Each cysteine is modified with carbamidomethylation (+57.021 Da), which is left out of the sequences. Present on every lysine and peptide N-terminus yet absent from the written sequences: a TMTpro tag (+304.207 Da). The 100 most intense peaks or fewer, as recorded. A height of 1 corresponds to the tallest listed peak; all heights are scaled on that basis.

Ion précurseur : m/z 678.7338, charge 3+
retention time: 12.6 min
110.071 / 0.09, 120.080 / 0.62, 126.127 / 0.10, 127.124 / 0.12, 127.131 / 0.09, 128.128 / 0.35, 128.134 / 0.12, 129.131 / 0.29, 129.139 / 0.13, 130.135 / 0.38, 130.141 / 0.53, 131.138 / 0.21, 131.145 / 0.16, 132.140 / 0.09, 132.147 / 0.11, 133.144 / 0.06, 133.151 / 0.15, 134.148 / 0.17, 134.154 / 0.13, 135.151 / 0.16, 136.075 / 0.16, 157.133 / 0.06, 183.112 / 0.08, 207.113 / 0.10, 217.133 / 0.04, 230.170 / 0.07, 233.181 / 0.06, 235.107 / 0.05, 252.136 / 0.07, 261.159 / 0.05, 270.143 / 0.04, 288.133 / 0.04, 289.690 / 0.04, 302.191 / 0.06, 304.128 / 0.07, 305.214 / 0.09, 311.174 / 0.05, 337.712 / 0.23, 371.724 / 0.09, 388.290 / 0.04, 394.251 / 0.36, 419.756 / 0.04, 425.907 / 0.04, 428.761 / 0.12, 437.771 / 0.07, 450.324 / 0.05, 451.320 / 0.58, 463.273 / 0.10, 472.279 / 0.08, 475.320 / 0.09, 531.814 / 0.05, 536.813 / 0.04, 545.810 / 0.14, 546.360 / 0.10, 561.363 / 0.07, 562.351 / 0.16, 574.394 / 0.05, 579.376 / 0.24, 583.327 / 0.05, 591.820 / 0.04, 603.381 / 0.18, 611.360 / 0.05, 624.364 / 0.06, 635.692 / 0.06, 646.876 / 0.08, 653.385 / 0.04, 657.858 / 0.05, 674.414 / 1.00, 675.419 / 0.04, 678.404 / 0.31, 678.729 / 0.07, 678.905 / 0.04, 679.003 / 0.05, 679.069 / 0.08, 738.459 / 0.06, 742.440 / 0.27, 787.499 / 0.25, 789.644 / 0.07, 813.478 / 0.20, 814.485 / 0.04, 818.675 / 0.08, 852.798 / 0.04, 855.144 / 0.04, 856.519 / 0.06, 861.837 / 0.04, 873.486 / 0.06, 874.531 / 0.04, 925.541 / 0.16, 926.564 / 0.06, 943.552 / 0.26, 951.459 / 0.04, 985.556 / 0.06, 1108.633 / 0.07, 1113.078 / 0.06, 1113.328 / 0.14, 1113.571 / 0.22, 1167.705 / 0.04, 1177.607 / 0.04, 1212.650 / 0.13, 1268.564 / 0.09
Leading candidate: AVAGAISSFIAYQK, 0.99
PTMs: only the fixed ones | Precursor mass error: -0.5 ppm | Matched intensity: 64% | Cleavages seen: 11 of 13 | Protein's organism: Homo sapiens | Observed mass: 2033.180 Da | Peptide ends: one end was not made by the enzyme | Order not shown by the fragments: A1-V2, S8-F9
Fragment ions: 674.414 (b5), 120.080 (imm F), 451.320 (y1), 130.141 (reporter ion), 130.135 (reporter ion), 128.128 (reporter ion), 129.131 (reporter ion), 742.440 (y3), 943.552 (b8-H2O), 787.499 (b6), 579.376 (y2), 131.138 (reporter ion), 813.478 (y4), 603.381 (b4), 134.148 (reporter ion), 136.075 (imm Y), 562.351 (y2-NH3), 135.151 (reporter ion), 131.145 (reporter ion), 133.151 (reporter ion), 134.154 (reporter ion), 129.139 (reporter ion), 127.124 (reporter ion), 128.134 (reporter ion), 132.147 (reporter ion), 207.113 (int SF-CO), 546.360 (b3), 126.127 (reporter ion), 475.320 (b2), 371.724 (y3 2+), 127.131 (reporter ion), 132.140 (reporter ion), 305.214 (tag ion), 1108.633 (b9), 856.519 (b7-H2O), 133.144 (reporter ion), 926.564 (y5), 261.159 (int FI), 235.107 (int SF), 814.485 (y4 13C), 675.419 (b5 13C), 874.531 (b7)

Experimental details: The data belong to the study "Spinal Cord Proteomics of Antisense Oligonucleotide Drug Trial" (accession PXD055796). The sample was obtained from Homo sapiens. Sample conditions: run type: fraction series; material: spinal cord tissue; extract: high-pH reversed-phase peptide fraction; fraction: 43. Protease used: trypsin. The peptide ions were fragmented by HCD; the mass spectrometer was Orbitrap Astral.